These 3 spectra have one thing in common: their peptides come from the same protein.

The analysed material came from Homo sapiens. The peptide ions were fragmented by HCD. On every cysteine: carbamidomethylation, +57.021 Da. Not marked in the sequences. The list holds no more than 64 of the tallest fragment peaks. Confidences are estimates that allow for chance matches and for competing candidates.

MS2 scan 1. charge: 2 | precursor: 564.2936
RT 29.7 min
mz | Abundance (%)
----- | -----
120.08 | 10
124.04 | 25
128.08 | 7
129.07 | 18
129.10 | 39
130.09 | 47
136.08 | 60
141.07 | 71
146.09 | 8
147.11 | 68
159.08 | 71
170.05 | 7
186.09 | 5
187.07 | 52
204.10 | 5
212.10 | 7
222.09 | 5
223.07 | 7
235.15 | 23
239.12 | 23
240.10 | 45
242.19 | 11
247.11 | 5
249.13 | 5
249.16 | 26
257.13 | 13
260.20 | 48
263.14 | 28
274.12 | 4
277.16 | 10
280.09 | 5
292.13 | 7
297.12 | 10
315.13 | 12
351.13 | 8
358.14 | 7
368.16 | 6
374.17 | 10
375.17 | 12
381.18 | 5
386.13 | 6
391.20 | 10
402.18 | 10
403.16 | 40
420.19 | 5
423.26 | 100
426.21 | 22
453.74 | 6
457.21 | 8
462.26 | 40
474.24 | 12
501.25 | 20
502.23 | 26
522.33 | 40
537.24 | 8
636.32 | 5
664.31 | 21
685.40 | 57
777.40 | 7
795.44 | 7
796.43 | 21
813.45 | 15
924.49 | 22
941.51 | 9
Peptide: GEQQYVYLK
Confidence in the match: high, 99%
Fragment assignments:
ion	m/z
y1	147.11
y2	260.20
y3	423.26
y4	522.33
y5	685.40
y6	813.45
y7	941.51
b2	187.07
b3	315.13
y1-H2O	129.10
y1-NH3	130.09
y2-H2O	242.19
y6-NH3	796.43
y7-NH3	924.49
b3-H2O	297.12
a2	159.08
YV-CO internal	235.15
YL-CO internal	249.16
QQ internal	257.13
YV internal	263.14
YL internal	277.16
QY internal	292.13
QYV internal	391.20
QQY internal	420.19
YVY internal	426.21
imm(Y)	136.08

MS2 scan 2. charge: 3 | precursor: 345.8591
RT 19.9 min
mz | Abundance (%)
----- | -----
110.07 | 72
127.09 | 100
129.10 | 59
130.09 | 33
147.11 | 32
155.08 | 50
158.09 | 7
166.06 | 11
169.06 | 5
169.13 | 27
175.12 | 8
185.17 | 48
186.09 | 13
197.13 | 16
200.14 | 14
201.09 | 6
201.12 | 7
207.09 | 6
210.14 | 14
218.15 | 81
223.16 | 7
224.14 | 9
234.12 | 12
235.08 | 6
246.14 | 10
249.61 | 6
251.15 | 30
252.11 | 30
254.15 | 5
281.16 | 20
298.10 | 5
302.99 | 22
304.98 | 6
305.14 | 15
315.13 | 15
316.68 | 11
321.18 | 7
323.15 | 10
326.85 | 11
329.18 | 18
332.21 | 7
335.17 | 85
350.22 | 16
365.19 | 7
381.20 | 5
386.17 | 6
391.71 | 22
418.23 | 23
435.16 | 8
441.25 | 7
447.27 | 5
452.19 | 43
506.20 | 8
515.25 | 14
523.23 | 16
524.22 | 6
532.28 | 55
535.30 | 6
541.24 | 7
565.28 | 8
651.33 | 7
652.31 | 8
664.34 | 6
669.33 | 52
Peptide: GPVIHNAEAK
Confidence in the match: high, 99%
Fragment assignments:
ion	m/z
y1	147.11
y2	218.15
y4	418.23
y5	532.28
y6	669.33
y6++	335.17
y7++	391.71
y8++	441.25
y9+++	326.85
b2	155.08
b3	254.15
y1-H2O	129.10
y1-NH3	130.09
y2-H2O	200.14
y2-NH3	201.12
y3-H2O	329.18
y5-NH3	515.25
y6-H2O	651.33
y6-NH3	652.31
a2	127.09
NA-CO internal	158.09
PV-CO internal	169.13
NA internal	186.09
PV internal	197.13
AE internal	201.09
IH-CO internal	223.16
IH internal	251.15
HN internal	252.11
NAE internal	315.13
HNA internal	323.15
VIH internal	350.22
IHN internal	365.19
NAEA internal	386.17
PVIH internal	447.27
HNAE internal	452.19
imm(H)	110.07

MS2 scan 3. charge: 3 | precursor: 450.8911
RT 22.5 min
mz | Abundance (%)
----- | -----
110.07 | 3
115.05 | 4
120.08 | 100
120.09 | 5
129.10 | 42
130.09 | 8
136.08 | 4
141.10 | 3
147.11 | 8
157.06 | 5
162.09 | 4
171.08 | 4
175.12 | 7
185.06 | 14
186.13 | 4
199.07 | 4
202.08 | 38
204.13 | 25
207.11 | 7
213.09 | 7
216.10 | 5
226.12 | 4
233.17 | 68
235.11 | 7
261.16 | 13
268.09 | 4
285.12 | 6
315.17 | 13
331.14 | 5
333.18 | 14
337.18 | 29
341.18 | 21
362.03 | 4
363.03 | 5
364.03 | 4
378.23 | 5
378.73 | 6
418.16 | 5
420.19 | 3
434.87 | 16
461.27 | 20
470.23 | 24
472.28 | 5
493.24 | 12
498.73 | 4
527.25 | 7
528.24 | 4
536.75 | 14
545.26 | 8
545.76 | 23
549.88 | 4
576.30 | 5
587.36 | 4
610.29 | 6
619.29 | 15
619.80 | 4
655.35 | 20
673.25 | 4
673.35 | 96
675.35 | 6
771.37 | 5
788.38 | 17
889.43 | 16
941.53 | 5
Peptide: IFSNTDPDKKW
Confidence in the match: fairly high, 90%
Fragment assignments:
ion	m/z
y3	461.27
y4	576.30
y5	673.35
y5++	337.18
y6	788.38
y7	889.43
y9++	545.76
y10++	619.29
b2	261.16
y5-H2O	655.35
y6-NH3	771.37
y8-H2O++	493.24
y9-H2O++	536.75
y10-H2O++	610.29
b5-H2O	545.26
a2	233.17
imm(F)	120.08

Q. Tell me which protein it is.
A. Endoribonuclease LACTB2 (LACTB2, Q53H82).

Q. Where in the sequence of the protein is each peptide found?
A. GEQQYVYLK (117-125), GPVIHNAEAK (200-209), IFSNTDPDKKW (274-284).

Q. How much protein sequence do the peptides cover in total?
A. Together they cover 30 out of 288 residues (10%).